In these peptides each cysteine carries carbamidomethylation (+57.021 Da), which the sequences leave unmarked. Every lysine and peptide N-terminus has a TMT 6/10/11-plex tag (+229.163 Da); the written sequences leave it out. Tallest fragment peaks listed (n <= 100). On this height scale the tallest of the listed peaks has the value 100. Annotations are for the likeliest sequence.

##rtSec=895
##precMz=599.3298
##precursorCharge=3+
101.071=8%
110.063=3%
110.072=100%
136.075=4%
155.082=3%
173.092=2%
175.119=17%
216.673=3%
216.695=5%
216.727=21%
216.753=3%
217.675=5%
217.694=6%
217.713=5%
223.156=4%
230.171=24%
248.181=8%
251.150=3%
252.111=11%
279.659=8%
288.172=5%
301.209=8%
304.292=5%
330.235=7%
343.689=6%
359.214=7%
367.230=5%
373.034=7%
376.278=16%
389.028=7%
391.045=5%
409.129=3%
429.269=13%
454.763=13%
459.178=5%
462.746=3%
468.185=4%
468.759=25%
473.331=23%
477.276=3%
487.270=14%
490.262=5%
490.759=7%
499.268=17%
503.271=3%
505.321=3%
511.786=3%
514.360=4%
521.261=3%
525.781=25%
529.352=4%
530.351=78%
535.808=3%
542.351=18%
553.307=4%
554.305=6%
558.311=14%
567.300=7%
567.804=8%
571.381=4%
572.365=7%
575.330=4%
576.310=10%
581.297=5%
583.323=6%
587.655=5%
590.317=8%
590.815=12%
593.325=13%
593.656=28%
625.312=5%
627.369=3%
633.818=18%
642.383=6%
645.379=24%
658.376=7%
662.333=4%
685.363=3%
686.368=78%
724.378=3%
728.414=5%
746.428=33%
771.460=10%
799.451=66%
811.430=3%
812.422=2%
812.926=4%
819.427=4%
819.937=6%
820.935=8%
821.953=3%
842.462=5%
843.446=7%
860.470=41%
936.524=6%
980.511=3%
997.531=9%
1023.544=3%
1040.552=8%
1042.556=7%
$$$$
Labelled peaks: 376.278 is y1 +K | 473.331 is y2 +P | 530.351 is y3 +G | 645.379 is y4 +D | 746.428 is y5 +T | 860.470 is y6 +N | 997.531 is y7 +H | 499.268 is y7++ | 359.214 is b1 +E | 487.270 is b2 +Q | 558.311 is b3 +A | 686.368 is b4 +Q | 799.451 is b5 +I | 468.759 is b6++ +H | 525.781 is b7++ +N | 576.310 is b8++ +T | 633.818 is b9++ +D | 662.333 is b10++ +G | 627.369 is y4-H2O | 728.414 is y5-H2O | 842.462 is y6-H2O | 843.446 is y6-NH3 | 980.511 is y7-NH3 | 490.262 is y7-H2O++ | 490.759 is y7-NH3++ | 567.300 is b8-H2O++ | 625.312 is b9-NH3++ | 658.376 is a4 | 771.460 is a5 | 593.325 is p-H2O+++ | 593.656 is p-NH3+++ | 155.082 is int. GP | 223.156 is int. IH-CO | 251.150 is int. IH | 252.111 is int. HN | 468.185 is int. HNTD | 101.071 is immonium Q | 110.072 is immonium H | 230.171 is intact tag | 567.804 is b8-H2O++ 13C
Proposed peptide: EQAQIHNTDGPK
How sure: confident
Runners-up: nothing close
Monoisotopic mass: 1794.9630 Da | Intensity explained: 69% | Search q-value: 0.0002 | Neutral mass: 1794.968 Da | Order not shown by the fragments: none

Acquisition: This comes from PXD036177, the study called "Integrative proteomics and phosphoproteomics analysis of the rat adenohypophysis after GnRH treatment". In terms of species, the sample is from Rattus norvegicus. Sample conditions: material: adenohypophysis; multiplexed conditions: negative control and GnRH (gonadorelin) treated. Protease for the digest: trypsin. Mass spectrometer: Q Exactive HF. Fragmentation method: HCD.